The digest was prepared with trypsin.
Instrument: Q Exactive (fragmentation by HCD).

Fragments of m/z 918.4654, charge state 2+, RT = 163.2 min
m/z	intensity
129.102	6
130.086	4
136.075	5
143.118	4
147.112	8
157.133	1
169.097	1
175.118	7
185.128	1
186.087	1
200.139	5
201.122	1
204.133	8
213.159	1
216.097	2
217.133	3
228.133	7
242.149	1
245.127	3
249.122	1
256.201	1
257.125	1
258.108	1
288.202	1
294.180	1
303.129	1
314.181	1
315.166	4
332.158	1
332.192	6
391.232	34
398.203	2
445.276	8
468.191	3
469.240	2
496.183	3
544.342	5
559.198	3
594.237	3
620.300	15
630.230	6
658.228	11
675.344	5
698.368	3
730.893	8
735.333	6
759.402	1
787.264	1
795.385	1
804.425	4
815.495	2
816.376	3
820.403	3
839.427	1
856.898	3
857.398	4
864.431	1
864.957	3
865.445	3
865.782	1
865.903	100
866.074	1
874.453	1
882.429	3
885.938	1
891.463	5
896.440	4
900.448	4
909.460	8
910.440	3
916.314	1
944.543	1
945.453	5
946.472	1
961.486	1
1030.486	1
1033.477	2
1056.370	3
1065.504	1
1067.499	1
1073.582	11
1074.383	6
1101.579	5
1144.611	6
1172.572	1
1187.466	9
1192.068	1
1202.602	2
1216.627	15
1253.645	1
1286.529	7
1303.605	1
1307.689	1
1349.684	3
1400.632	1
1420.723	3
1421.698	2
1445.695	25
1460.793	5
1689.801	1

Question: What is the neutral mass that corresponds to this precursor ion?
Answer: First m/z − 1.00728, then × 2: 1834.916 Da.

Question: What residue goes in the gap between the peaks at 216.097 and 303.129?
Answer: The step is 87.032; serine (S) has residue mass 87.032 and matches it.

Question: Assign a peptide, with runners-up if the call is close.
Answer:
* TGGSIAFTRPLN[Deamidated]GGDPFK	near certain, 99%

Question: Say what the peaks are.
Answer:
- 391.232: y3
- 1445.695: b15
- 1216.627: b12
- 620.300: y6
- 147.112: y1
- 909.460: precursor-H2O++
- 129.102: y1-H2O
- 735.333: y7
- 332.192: int(IAF)
- 1101.579: y10
- 891.463: b9
- 675.344: y12++
- 945.453: y9
- 315.166: int(GGSI)
- 130.086: y1-NH3
- 1420.723: y13
- 1349.684: y12
- 469.240: b6-H2O
- 1202.602: y11
- 398.203: b5-H2O
- 216.097: b3
- 294.180: y2
- 1689.801: b17
- 839.427: y16++
- 303.129: b4

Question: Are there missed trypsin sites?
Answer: None were missed.

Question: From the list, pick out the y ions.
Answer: y1, y2, y3, y6, y7, y9, y10, y11, y12, y13 and y16.

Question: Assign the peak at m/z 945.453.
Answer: That's y9 at m/z 945.453, in other words the last 9 residues (PLNGGDPFK), charge 1+.